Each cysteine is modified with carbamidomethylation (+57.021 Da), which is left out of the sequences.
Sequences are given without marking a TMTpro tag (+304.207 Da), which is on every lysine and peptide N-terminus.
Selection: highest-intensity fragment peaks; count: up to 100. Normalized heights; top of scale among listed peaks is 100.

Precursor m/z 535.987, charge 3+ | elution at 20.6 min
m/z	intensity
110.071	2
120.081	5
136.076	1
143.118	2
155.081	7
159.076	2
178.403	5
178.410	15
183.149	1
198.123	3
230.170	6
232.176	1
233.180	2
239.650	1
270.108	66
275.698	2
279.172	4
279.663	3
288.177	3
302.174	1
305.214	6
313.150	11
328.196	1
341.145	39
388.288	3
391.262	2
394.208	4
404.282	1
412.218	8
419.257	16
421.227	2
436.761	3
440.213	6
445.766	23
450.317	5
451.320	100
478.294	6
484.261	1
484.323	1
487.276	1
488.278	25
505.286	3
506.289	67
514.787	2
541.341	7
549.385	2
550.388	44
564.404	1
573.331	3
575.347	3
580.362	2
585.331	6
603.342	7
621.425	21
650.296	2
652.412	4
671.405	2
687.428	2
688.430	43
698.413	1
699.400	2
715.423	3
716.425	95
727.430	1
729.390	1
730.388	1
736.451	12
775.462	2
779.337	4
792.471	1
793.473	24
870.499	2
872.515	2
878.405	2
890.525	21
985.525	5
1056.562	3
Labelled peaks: 451.320 y1+, 550.388 y2+, 275.698 y2++, 621.425 y3+, 736.451 y4+, 793.473 y5+, 890.525 y6+, 445.766 y6++, 419.257 b1+, 506.289 b2+, 603.342 b3+, 716.425 b4+, 870.499 b6+, 985.525 b7+, 1056.562 b8+, 775.462 y5-H2O+, 872.515 y6-H2O+, 436.761 y6-H2O++, 488.278 b2-H2O+, 585.331 b3-H2O+, 698.413 b4-H2O+, 699.400 b4-NH3+, 391.262 a1+, 478.294 a2+, 575.347 a3+, 688.430 a4+, 155.081 int. PG, 270.108 int. PGD, 341.145 int. PGDA, 440.213 int. PGDAV, 305.214 cleaved tag
Rank 1: NSPLPGDAVK - near certain, 99%
Modifications: only the fixed ones
Calculated mass: 1604.9383 Da
Bonds covered: 9 of 9
Source protein: Filamin-B (FLNB, O75369)
Position in protein: 885-894
Organism: Homo sapiens
Residues whose order the peaks leave open: none

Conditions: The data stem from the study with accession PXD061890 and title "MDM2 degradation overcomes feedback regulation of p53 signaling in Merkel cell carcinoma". The sample under study is from Homo sapiens. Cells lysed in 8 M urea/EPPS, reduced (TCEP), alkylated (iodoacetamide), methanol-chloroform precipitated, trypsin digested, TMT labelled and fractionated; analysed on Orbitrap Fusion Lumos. Digestion protease: trypsin. Data were collected with HCD fragmentation on Orbitrap Fusion Lumos.